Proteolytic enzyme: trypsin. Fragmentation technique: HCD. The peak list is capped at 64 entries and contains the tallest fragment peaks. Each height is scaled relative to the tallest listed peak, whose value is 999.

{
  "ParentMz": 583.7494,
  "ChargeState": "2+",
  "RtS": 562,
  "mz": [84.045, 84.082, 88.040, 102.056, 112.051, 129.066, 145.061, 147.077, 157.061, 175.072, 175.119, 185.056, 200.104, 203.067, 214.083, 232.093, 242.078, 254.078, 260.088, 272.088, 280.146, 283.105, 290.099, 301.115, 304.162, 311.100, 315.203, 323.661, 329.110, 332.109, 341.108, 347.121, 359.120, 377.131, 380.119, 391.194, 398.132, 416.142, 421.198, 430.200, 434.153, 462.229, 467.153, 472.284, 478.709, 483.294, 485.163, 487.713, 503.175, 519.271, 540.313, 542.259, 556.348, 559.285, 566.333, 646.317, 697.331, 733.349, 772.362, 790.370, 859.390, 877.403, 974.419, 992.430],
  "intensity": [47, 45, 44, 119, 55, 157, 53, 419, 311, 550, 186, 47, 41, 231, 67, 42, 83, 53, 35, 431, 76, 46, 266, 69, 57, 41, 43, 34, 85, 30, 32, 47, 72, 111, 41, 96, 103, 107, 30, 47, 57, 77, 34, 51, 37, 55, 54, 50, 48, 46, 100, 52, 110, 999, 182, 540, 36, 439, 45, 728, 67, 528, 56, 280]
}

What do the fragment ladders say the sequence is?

The precursor ion at m/z 583.7494 carries charge 2+, so its neutral mass is 1165.484 Da.

y-ion series, C-terminus onward, starting at 19.018 (water plus a proton):
y1 175.119: +156.101 = R
y2 304.162: +129.043 = E
y3 391.194: +87.032 = S
y4 462.229: +71.035 = A
y5 559.285: +97.056 = P
y6 646.317: +87.032 = S
y7 733.349: +87.032 = S
y8 790.370: +57.021 = G
y9 877.403: +87.033 = S
y10 992.430: +115.027 = D
From the last y ion to the whole peptide (MH+): 174.06 = maybe S + S

With a proton (1.007) as the starting point, the b ladder from the N-terminus reads:
b2 175.072: +174.065 = maybe S + S
b3 290.099: +115.027 = D
b4 377.131: +87.032 = S
b5 434.153: +57.022 = G

These steps get as far as <gap 174.065>DSGSSPASER, leaving the gaps open.

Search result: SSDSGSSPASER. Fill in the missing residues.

174.065: SS, 174.064 by calculation
Total: 1165.485 Da calculated, 1165.484 Da from the precursor.

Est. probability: 0.99
Assigned peaks: immonium E-H2O at 84.045 | immonium D at 88.040 | immonium E at 102.056 | int SG at 145.061 | a2 at 147.077 | b2-H2O at 157.061 | b2 at 175.072 | y1 at 175.119 | int SD-H2O at 185.056 | int SD at 203.067 | int SGS-H2O at 214.083 | int SGS at 232.093 | int DSG-H2O at 242.078 | int DSG at 260.088 | b3-H2O at 272.088 | b3 at 290.099 | y2 at 304.162 | y6++ at 323.661 | int SDSG at 347.121 | b4-H2O at 359.120 | b4 at 377.131 | y3 at 391.194 | b5-H2O at 416.142 | y9-H2O++ at 430.200 | b5 at 434.153 | y4 at 462.229 | y10-H2O++ at 487.713 | b6-H2O at 503.175 | y5-NH3 at 542.259 | y5 at 559.285 | y6 at 646.317 | y7 at 733.349 | y8-H2O at 772.362 | y8 at 790.370 | y9-H2O at 859.390 | y9 at 877.403 | y10-H2O at 974.419 | y10 at 992.430